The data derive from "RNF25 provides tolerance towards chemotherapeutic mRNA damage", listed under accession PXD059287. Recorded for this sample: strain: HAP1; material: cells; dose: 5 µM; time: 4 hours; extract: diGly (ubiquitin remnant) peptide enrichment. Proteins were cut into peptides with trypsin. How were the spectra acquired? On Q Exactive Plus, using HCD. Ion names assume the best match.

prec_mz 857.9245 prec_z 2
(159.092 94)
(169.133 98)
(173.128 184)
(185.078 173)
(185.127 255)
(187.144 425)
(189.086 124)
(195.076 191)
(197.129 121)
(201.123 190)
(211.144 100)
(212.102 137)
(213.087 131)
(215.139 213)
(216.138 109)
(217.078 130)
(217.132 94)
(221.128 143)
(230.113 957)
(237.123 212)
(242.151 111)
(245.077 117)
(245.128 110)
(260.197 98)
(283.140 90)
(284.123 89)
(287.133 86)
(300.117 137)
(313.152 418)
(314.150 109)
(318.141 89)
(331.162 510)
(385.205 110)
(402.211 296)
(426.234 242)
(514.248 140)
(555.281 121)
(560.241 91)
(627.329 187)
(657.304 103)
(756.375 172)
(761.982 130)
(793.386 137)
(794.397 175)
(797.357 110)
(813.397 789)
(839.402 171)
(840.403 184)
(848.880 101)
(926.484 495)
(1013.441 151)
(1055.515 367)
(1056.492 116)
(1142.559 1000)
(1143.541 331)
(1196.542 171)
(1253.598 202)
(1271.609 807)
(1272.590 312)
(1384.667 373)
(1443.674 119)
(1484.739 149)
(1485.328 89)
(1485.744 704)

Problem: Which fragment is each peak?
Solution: y10 = 1142.559, b2 = 230.113, y11 = 1271.609, y7 = 813.397, y13 = 1485.744, b3 = 331.162, y8 = 926.484, TL-28 internal = 187.144, b3-18 = 313.152, y12 = 1384.667, y9 = 1055.515, y1 = 185.127, b4-18 = 426.234, TL internal = 215.139, y11-18 = 1253.598, y5 = 627.329, y6 = 756.375, y4 = 514.248, b2-18 = 212.102, b2-17 = 213.087, TL-18 internal = 197.129, b5-18 = 555.281, y3 = 385.205

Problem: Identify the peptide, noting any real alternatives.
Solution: TQTLESELGELEAER(+10)
Match probability: 99%